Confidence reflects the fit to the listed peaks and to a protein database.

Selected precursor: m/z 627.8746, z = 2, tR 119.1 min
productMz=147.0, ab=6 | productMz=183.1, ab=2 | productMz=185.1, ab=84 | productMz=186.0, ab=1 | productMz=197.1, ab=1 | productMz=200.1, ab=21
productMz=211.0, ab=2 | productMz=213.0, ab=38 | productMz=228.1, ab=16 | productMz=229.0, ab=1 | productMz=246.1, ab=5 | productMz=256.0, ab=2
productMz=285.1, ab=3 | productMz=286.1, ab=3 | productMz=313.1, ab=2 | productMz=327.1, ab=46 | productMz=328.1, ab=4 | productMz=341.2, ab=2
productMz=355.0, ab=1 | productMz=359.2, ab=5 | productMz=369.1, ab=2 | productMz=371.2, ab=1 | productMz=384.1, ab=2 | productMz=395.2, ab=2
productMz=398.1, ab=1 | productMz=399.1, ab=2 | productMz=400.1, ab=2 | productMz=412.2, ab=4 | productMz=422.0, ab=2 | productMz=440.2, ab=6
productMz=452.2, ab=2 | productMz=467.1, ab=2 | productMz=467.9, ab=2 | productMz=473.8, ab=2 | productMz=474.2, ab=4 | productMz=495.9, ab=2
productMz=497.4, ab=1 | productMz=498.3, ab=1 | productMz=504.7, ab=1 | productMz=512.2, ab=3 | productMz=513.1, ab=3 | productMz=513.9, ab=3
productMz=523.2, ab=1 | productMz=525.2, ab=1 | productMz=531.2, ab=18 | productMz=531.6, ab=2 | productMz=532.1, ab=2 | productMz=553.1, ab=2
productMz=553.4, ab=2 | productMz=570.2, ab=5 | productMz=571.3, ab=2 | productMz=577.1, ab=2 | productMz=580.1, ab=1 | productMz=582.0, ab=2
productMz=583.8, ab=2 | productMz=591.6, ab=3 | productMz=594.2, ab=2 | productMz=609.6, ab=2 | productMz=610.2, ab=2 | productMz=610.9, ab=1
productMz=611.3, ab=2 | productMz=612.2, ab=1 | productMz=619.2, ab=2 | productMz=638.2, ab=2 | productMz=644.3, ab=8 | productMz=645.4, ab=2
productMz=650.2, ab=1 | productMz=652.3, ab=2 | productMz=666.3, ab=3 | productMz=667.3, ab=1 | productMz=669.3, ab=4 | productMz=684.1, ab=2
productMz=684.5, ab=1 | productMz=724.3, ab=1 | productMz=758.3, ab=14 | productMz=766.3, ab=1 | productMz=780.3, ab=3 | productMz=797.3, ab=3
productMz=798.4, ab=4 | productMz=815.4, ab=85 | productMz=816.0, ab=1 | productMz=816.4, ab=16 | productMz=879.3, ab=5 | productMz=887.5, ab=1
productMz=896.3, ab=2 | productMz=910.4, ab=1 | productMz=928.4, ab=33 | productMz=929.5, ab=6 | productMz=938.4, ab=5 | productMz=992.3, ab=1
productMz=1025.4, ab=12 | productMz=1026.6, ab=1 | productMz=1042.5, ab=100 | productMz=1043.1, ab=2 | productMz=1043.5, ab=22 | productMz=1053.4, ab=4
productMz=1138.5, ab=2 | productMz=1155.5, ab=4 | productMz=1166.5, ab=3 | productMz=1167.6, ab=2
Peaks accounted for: 1042.5 y10; 815.4 y8; 185.1 a2; 327.1 b3; 213.0 b2; 928.4 y9; 531.2 y5; 228.1 y2-H2O; 758.3 y7; 1025.4 y10-NH3; 644.3 y6; 147.0 y1; 929.5 y9 iso1; 440.2 b4; 879.3 b9-NH3; 246.1 y2; 359.2 y3; 1155.5 y11; 474.2 y4; 798.4 y8-NH3; 412.2 a4; 797.3 y8-H2O; 645.4 y6 iso1; 611.3 b6; 1138.5 y11-NH3; 341.2 y3-H2O; 896.3 b9; 1026.6 y10-NH3 iso1
First choice: VINLGNLGDIVK
Confidence: 0.99
Modifications: none | Calculated mass: 1253.7343 Da | Mass error: +0.2 ppm | Bonds covered: 11 of 11 | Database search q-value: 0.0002 | Protein: Large ribosomal subunit protein bL9 (rplI, Q0K9E8) | Position in protein: 9-20 | Organism: Cupriavidus necator | Residues whose order the peaks leave open: none

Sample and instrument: This sample is of Cupriavidus necator H16 origin. Conditions of this sample: strain: H16 (ATCC 17699); material: cell pellet; medium: defined minimal medium DSM 55 modified. Cleavage enzyme: trypsin. Instrument for these spectra: Orbitrap Fusion Lumos. The fragment scans are low resolution (about ±0.5 m/z).